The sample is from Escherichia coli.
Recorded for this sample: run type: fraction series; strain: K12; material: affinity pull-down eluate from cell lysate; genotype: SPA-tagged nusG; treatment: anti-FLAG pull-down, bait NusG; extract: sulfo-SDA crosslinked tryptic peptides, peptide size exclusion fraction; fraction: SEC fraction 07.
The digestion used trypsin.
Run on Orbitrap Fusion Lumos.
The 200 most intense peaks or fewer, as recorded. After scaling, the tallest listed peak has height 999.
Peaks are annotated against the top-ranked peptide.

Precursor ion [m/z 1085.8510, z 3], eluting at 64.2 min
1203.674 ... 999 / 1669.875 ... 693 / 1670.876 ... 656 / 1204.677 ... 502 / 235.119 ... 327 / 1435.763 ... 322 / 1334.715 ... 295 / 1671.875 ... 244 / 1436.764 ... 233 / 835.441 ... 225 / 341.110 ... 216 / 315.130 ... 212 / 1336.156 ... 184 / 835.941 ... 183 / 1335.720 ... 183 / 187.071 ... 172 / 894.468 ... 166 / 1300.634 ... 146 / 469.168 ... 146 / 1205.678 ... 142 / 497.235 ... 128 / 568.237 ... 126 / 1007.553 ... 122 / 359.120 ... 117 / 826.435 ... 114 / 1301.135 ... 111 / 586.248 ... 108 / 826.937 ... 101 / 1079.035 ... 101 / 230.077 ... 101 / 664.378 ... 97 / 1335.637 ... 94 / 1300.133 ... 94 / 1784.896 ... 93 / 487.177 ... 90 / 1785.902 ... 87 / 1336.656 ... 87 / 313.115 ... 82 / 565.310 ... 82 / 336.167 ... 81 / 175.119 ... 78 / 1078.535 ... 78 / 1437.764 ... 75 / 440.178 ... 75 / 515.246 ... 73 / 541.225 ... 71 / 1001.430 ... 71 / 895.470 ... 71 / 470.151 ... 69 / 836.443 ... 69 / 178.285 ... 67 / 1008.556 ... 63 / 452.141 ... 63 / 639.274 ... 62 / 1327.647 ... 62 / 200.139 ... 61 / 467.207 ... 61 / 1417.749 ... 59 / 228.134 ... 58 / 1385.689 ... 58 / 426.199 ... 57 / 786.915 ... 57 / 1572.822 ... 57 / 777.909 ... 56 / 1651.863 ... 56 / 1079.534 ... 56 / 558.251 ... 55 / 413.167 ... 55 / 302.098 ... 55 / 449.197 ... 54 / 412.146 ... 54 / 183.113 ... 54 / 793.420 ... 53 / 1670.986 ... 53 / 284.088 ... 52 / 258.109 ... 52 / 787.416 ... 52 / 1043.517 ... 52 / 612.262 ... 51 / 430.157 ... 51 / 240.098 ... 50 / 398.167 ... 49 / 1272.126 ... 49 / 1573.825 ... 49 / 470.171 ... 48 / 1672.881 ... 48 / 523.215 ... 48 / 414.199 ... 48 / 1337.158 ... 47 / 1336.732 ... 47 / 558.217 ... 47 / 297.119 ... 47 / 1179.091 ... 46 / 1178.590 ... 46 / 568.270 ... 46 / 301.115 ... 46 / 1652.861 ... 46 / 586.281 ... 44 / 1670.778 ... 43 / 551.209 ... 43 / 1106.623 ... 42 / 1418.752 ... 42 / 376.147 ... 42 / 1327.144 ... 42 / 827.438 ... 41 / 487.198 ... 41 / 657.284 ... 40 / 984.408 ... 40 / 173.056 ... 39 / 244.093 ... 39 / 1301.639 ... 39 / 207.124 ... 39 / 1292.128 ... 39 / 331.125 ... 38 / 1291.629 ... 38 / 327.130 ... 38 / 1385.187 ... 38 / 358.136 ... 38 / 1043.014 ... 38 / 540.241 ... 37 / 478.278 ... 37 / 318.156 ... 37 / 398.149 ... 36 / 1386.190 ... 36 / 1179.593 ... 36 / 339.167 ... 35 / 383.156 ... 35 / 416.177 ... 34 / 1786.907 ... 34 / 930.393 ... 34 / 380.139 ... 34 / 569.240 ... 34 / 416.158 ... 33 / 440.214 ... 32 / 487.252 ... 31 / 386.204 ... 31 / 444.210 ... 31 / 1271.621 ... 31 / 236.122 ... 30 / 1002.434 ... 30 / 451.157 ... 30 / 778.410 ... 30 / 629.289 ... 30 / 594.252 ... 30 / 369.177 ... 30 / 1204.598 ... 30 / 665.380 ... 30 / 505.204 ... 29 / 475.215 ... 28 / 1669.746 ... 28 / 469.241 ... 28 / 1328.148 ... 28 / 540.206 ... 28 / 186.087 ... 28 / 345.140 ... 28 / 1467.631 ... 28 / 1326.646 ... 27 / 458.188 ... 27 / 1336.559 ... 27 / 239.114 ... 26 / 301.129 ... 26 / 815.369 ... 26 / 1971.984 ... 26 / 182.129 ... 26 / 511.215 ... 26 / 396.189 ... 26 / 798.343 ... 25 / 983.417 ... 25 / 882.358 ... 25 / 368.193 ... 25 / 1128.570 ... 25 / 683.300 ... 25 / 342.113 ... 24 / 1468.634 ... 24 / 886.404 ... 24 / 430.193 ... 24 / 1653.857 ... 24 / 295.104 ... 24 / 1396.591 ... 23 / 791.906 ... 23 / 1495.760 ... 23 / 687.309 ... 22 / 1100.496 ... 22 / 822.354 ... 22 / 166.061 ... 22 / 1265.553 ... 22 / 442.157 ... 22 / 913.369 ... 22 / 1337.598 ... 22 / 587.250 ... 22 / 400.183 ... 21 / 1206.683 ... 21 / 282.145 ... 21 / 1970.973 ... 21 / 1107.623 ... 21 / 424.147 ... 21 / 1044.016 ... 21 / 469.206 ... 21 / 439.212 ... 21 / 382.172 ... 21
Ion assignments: b2 173.056, y1 175.119, int(AN) 186.087, int(GE) 187.071, int(QV-CO) 200.139, int(PH-CO) 207.124, int(QV) 228.134, b3 230.077, int(PH) 235.119, int(PH) isotope 236.122, int(HT) 239.114, int(EQ-H2O) 240.098, int(GGE) 244.093, int(EQ) 258.109, int(DGE-H2O) 284.088, int(GEQ-H2O) 297.119, int(NW) 301.129, int(DGE) 302.098, int(GEQ) 315.130, int(PHT-H2O) 318.156, a4 331.125, int(PHT) 336.167, b4-H2O 341.110, b4-H2O isotope 342.113, int(GGET) 345.140, b4 359.120, int(TVAN) 386.204, int(GEQV) 414.199, int(NWD) 416.158, int(DGEQ) 430.157, int(PHTM) 467.207, b5-H2O 469.168, b5-NH3 470.151, y4 478.278, b5 487.177, int(ANWD) 487.198, a6 558.251, y5 565.310, b6-H2O 568.237, b6-H2O isotope 569.240, b6 586.248, b6 isotope 587.250, a7 629.289, b7-H2O 639.274, b7 657.284, y6 664.378, y6 isotope 665.380, y14-H2O++ 777.909, y14-H2O++ isotope 778.410, y14++ 786.915, y14++ isotope 787.416, y7 793.420, y15-H2O++ 826.435, y15-H2O++ isotope 826.937, y15-H2O++ 2nd isotope 827.438, y15++ 835.441, y15++ isotope 835.941, y15++ 2nd isotope 836.443, b10-H2O 882.358, y8 894.468, y8 isotope 895.470, y9 1007.553, y9 isotope 1008.556, y18++ 1043.014, y18++ isotope 1043.517, y18++ 2nd isotope 1044.016, y19++ 1078.535, y19++ isotope 1079.035, y19++ 2nd isotope 1079.534, b12 1100.496, y10 1106.623, y10 isotope 1107.623, y21++ 1178.590, y21++ isotope 1179.091, y21++ 2nd isotope 1179.593, y11 1203.674, y11 isotope 1204.677, y11 2nd isotope 1205.678, y11 3rd isotope 1206.683, y23++ 1271.621, y23++ isotope 1272.126, y24-NH3++ 1291.629, y24-NH3++ isotope 1292.128, y24++ 1300.133, y24++ isotope 1300.634, y24++ 2nd isotope 1301.135, y24++ 3rd isotope 1301.639, y25-H2O++ 1326.646, y25-H2O++ isotope 1327.144, y25-H2O++ 2nd isotope 1327.647, y25-H2O++ 3rd isotope 1328.148, y12 1334.715, y12 isotope 1335.720, b26-NH3++ 1337.598, y26++ 1385.187, y26++ isotope 1385.689, y26++ 2nd isotope 1386.190, y13-H2O 1417.749, y13-H2O isotope 1418.752, y13 1435.763, y13 isotope 1436.764, y13 2nd isotope 1437.764, y14 1572.822, y14 isotope 1573.825, y15-H2O 1651.863, y15-H2O isotope 1652.861, y15-H2O 2nd isotope 1653.857, y15 1669.875, y15 isotope 1670.876, y15 2nd isotope 1671.875, y15 3rd isotope 1672.881, y16 1784.896, y16 isotope 1785.902, y16 2nd isotope 1786.907, y17 1970.973, y17 isotope 1971.984
Best hit: GDGEQVAGGETVANWDPHTMPVITEVSGFVR
Confidence in the match: 99%
Modifications: none | Formula: C141H215N39O48S | Monoisotopic mass: 3254.5302 Da | Error: +0.3 ppm | Share of listed intensity explained: 77% | Cleavages seen: 25 of 30 | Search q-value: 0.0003 | Protein's organism: Escherichia coli | Neutral mass: 3254.531 Da